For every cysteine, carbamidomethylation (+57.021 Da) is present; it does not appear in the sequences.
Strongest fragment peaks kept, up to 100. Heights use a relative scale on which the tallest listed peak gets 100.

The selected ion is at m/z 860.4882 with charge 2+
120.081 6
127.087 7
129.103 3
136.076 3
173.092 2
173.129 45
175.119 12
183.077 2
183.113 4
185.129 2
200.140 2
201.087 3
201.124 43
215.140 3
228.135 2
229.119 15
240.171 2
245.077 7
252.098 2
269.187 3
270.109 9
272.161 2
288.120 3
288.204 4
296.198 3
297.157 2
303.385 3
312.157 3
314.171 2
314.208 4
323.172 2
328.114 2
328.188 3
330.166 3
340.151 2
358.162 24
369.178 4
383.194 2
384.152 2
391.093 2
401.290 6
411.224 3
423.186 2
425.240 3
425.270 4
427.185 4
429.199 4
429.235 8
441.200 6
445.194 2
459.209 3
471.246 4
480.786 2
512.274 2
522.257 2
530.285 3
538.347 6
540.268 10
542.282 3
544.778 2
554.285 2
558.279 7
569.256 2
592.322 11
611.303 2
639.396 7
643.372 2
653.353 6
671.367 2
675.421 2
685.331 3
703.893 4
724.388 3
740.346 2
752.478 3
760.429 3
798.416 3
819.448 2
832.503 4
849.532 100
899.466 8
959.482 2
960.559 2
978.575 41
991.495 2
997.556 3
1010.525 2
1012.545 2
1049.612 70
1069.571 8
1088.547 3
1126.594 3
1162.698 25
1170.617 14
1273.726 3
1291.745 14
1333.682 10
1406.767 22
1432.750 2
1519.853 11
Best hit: TVLDELAEPLTHLIR
How sure: 99%
Formula: C77H130N20O24
Calculated mass: 1718.9567 Da
Error: +3.0 ppm
Backbone bonds with an ion: 13 of 14
Observed mass: 1718.962 Da
Ions assigned: 173.092 internal-AE-CO, 173.129 a2, 175.119 y1, 183.077 internal-AE-H2O, 183.113 b2-H2O, 185.129 internal-LA, 201.087 internal-AE, 201.124 b2, 215.140 internal-LT, 229.119 internal-LD, 245.077 internal-DE, 288.204 y2, 296.198 b3-H2O, 314.171 internal-ELA, 314.208 b3, 328.188 internal-VLD, 340.151 internal-LDE-H2O, 358.162 internal-LDE, 401.290 y3, 411.224 b4-H2O, 425.270 y7(2+), 429.199 internal-DELA, 429.235 b4, 471.246 internal-LDEL, 480.786 y8-H2O(2+), 530.285 a5, 538.347 y4, 540.268 b5-H2O, 558.279 b5, 639.396 y5, 643.372 a6, 653.353 b6-H2O, 671.367 b6, 675.421 internal-PLTHLI, 703.893 y12(2+), 724.388 b7-H2O, 752.478 y6, 760.429 y13(2+), 832.503 y7-NH3, 849.532 y7, 960.559 y8-H2O, 978.575 y8, 1049.612 y9, 1162.698 y10, 1273.726 y11-H2O, 1291.745 y11, 1406.767 y12, 1519.853 y13

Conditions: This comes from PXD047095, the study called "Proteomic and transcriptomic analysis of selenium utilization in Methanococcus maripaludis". The origin of the sample is Methanococcus maripaludis. Sample details: strain: JJ (DSM 2067); genome: CP026606; material: cells; medium: McSe medium. Digestion protease: trypsin. MS2 spectra: HCD, acquired on Q Exactive.